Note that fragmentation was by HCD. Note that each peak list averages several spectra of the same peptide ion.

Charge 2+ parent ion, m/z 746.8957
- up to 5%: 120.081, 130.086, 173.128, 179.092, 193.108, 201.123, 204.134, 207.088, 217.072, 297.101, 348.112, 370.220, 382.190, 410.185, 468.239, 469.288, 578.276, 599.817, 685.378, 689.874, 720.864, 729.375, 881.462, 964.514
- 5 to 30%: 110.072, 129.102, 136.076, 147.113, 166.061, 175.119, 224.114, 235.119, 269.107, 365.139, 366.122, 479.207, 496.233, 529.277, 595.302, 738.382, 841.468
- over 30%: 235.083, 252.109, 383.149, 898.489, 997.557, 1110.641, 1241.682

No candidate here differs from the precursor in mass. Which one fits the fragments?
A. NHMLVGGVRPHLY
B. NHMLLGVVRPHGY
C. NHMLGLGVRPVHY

The peptide is NHMLVGGVRPHLY (A). Per candidate, the matched b and y ions number 14 for A, 7 for B and 7 for C.

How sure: 99%
Ion assignments: imm. H at 110.072 | imm. Y at 136.076 | a2 at 224.114 | b2-NH3 at 235.083 | internal PH at 235.119 | b2 at 252.109 | internal HM at 269.107 | b3-H2O at 365.139 | b3-NH3 at 366.122 | internal GGVR at 370.220 | internal HML at 382.190 | b3 at 383.149 | a4 at 468.239 | b4-NH3 at 479.207 | b4 at 496.233 | y4 at 529.277 | b5-NH3 at 578.276 | b5 at 595.302 | b11²⁺ at 599.817 | y5 at 685.378 | y12²⁺ at 689.874 | p-NH3²⁺ at 738.382 | y7 at 841.468 | y8-NH3 at 881.462 | y8 at 898.489 | b9 at 964.514 | y9 at 997.557 | y10 at 1110.641 | y11 at 1241.682